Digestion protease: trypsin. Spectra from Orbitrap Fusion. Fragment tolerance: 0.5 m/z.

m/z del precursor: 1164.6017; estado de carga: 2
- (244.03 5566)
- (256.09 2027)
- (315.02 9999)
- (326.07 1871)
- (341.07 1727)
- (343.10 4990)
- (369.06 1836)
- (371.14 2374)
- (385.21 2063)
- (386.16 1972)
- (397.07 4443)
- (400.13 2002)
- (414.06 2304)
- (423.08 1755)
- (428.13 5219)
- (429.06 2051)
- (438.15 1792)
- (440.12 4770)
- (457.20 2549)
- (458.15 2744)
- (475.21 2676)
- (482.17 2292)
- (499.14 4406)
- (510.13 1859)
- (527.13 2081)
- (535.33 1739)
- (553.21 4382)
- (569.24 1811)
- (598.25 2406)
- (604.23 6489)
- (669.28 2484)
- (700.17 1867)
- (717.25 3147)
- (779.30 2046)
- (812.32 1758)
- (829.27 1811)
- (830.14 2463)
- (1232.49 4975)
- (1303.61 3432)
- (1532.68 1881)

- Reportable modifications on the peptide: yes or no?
  Negative.

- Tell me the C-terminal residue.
  Lysine, i.e. K.

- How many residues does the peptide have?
  A total of 23 residues.

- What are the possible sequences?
  VNEALAAGADLAGSEELIEQISK
Reliability: very strong

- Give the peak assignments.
  475.21 is y4, 604.23 is y5, 717.25 is y6, 1232.49 is y11, 1303.61 is y12, 343.10 is b3, 414.06 is b4, 527.13 is b5, 598.25 is b6, 669.28 is b7, 457.20 is y4-H2O, 458.15 is y4-NH3, 812.32 is y7-H2O, 326.07 is b3-NH3, 397.07 is b4-NH3, 510.13 is b5-NH3, 779.30 is b9-H2O, 315.02 is a3, 499.14 is a5

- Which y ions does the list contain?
  y4, y5, y6, y11 and y12.

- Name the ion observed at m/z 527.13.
  m/z 527.13 is assigned as b5, that is, the first 5 residues (VNEAL), charge 1+.

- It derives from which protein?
  Large ribosomal subunit protein uL1 (rplA, Q119S7), residues 84 to 106.